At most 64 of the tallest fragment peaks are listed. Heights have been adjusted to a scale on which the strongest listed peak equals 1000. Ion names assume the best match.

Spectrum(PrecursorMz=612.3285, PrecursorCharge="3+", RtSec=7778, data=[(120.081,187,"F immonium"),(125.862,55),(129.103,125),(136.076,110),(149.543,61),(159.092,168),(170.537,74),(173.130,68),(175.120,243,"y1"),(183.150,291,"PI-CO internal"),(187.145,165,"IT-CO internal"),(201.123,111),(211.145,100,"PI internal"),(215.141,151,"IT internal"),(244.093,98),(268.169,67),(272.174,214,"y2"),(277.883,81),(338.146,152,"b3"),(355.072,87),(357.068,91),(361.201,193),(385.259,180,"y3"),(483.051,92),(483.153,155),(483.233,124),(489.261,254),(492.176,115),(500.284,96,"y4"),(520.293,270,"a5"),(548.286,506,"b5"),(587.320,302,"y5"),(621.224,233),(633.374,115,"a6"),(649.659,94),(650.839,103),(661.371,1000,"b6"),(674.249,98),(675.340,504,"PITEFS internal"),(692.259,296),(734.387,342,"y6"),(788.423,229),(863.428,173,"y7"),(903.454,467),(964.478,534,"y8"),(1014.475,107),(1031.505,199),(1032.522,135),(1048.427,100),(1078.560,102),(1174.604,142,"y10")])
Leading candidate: [Acetyl]-HASPILPITEFSDIPR [high]
Theoretical neutral mass: 1833.9625 Da; Precursor error: +0.6 ppm; Bond coverage: 11 of 15; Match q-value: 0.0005; Precursor neutral mass: 1833.964 Da

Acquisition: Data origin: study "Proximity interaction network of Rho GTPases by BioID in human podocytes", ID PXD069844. Sample origin: Homo sapiens. Experimental condition: material: immortalized podocytes, streptavidin pulldown; treatment: BioID bait Cdc42; genotype: wild type. The peptides result from digestion with trypsin. Mass spectrometer used: Orbitrap Fusion.